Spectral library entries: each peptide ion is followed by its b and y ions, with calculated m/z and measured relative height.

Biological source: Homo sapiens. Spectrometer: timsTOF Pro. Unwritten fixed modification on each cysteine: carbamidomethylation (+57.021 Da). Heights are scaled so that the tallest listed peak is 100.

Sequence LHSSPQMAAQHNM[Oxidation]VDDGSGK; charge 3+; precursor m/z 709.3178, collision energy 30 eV
1) 251.150 : 43% = b2
2) 463.215 : 36% = y5
3) 469.698 : 91% = y9++
4) 673.294 : 85% = y13++
5) 677.310 : 43% = y7
6) 738.814 : 58% = y14++
7) 851.370 : 55% = y16++
8) 894.886 : 78% = y17++
9) 923.440 : 32% = b9
10) 938.388 : 100% = y9
11) 938.402 : 50% = y18++

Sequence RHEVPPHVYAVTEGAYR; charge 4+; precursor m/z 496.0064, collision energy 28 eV
1) 358.696 : 65% = b6++
2) 423.210 : 28% = b3
3) 427.225 : 59% = b7++
4) 466.241 : 78% = y4
5) 476.759 : 13% = b8++
6) 522.278 : 50% = b4
7) 558.291 : 61% = b9++
8) 593.809 : 100% = b10++
9) 619.331 : 74% = b5
10) 643.344 : 78% = b11++
11) 696.331 : 55% = y6
12) 716.384 : 48% = b6
13) 730.370 : 53% = y13++
14) 822.418 : 6% = b15++
15) 853.443 : 34% = b7
16) 952.511 : 74% = b8
17) 1115.574 : 38% = b9

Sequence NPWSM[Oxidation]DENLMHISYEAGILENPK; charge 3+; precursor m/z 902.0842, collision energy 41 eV
1) 487.251 : 84% = y4
2) 632.250 : 36% = b5
3) 686.276 : 64% = b11++
4) 747.277 : 64% = b6
5) 786.334 : 74% = b13++
6) 876.319 : 21% = b7
7) 1037.001 : 100% = y18++
8) 1109.501 : 77% = b19++
9) 1154.035 : 81% = y20++
10) 1220.616 : 61% = y11

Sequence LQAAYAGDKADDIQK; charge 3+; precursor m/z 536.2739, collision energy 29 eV
1) 242.150 : 54% = b2
2) 275.171 : 71% = y2
3) 313.187 : 69% = b3
4) 388.255 : 100% = y3
5) 495.249 : 67% = y9++
6) 503.282 : 40% = y4
7) 530.767 : 36% = y10++
8) 552.770 : 60% = b11++
9) 612.299 : 58% = y11++
10) 618.309 : 27% = y5
11) 618.325 : 95% = b6
12) 647.817 : 59% = y12++
13) 683.336 : 97% = y13++
14) 689.346 : 53% = y6
15) 817.441 : 51% = y7
16) 932.468 : 36% = y8
17) 989.490 : 37% = y9
18) 989.505 : 77% = b10
19) 1060.527 : 21% = y10
20) 1219.559 : 58% = b12
21) 1223.590 : 53% = y11

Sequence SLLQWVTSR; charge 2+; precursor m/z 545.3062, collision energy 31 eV
1) 314.207 : 46% = b3
2) 363.199 : 48% = y3
3) 462.267 : 24% = y4
4) 648.346 : 100% = y5
5) 776.405 : 86% = y6
6) 889.489 : 47% = y7
7) 1002.573 : 9% = y8

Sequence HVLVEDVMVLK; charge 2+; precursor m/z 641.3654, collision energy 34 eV
1) 237.135 : 100% = b2
2) 260.197 : 54% = y2
3) 350.219 : 46% = b3
4) 359.265 : 57% = y3
5) 449.287 : 42% = b4
6) 490.306 : 19% = y4
7) 578.330 : 39% = b5
8) 589.374 : 49% = y5
9) 693.357 : 60% = b6
10) 704.401 : 44% = y6
11) 792.425 : 44% = b7
12) 833.444 : 30% = y7
13) 923.466 : 43% = b8
14) 932.512 : 37% = y8
15) 1022.534 : 36% = b9
16) 1045.596 : 65% = y9
17) 1144.665 : 39% = y10

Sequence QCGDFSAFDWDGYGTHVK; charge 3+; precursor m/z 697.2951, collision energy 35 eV
1) 346.118 : 31% = b3
2) 383.240 : 60% = y3
3) 461.145 : 23% = b4
4) 484.288 : 29% = y4
5) 531.754 : 33% = y9++
6) 541.309 : 35% = y5
7) 589.267 : 38% = y10++
8) 608.213 : 22% = b5
9) 662.801 : 54% = y11++
10) 695.245 : 46% = b6
11) 704.373 : 55% = y6
12) 741.836 : 100% = y13++
13) 761.394 : 61% = y7
14) 766.282 : 47% = b7
15) 815.370 : 11% = y14++
16) 876.421 : 54% = y8
17) 913.351 : 16% = b8
18) 1028.378 : 13% = b9
19) 1062.500 : 25% = y9
20) 1177.527 : 21% = y10
21) 1324.596 : 23% = y11

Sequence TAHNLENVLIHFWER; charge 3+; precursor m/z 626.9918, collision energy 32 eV
1) 387.688 : 5% = y5++
2) 390.685 : 82% = b7++
3) 424.194 : 53% = b4
4) 440.220 : 71% = b8++
5) 490.241 : 90% = y3
6) 537.278 : 80% = b5
7) 607.327 : 54% = y9++
8) 621.833 : 48% = b11++
9) 637.309 : 62% = y4
10) 666.321 : 26% = b6
11) 671.849 : 68% = y10++
12) 774.368 : 86% = y5
13) 780.363 : 57% = b7
14) 785.412 : 62% = y12++
15) 853.942 : 51% = y13++
16) 879.432 : 46% = b8
17) 887.452 : 54% = y6
18) 889.460 : 58% = y14++
19) 992.516 : 48% = b9
20) 1000.536 : 35% = y7
21) 1105.600 : 100% = b10
22) 1342.690 : 51% = y10

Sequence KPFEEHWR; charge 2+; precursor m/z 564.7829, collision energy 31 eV
1) 498.257 : 44% = y3
2) 627.300 : 26% = y4
3) 756.342 : 65% = y5
4) 903.411 : 84% = y6
5) 1000.464 : 100% = y7

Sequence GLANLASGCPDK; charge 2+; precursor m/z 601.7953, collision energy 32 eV
1) 242.150 : 47% = b3
2) 359.193 : 43% = y3
3) 469.277 : 65% = b5
4) 540.314 : 17% = b6
5) 576.245 : 65% = y5
6) 663.277 : 100% = y6
7) 734.314 : 69% = y7
8) 847.398 : 35% = y8
9) 941.451 : 55% = b10
10) 961.441 : 45% = y9
11) 1032.478 : 28% = y10

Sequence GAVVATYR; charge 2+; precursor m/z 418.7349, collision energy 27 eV
1) 327.203 : 3% = b4
2) 338.182 : 27% = y2
3) 439.230 : 19% = y3
4) 510.267 : 65% = y4
5) 609.336 : 100% = y5
6) 708.404 : 45% = y6

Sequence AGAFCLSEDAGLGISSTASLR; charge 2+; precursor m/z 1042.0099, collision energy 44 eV
1) 375.235 : 93% = y3
2) 507.202 : 54% = b5
3) 547.320 : 55% = y5
4) 620.286 : 100% = b6
5) 634.352 : 93% = y6
6) 707.318 : 60% = b7
7) 721.384 : 48% = y7
8) 834.468 : 43% = y8
9) 891.489 : 67% = y9
10) 951.388 : 32% = b9
11) 1004.573 : 68% = y10
12) 1022.425 : 48% = b10
13) 1061.595 : 61% = y11
14) 1079.446 : 70% = b11
15) 1132.632 : 66% = y12
16) 1192.530 : 61% = b12
17) 1247.659 : 69% = y13
18) 1362.636 : 48% = b14
19) 1376.702 : 48% = y14
20) 1576.818 : 59% = y16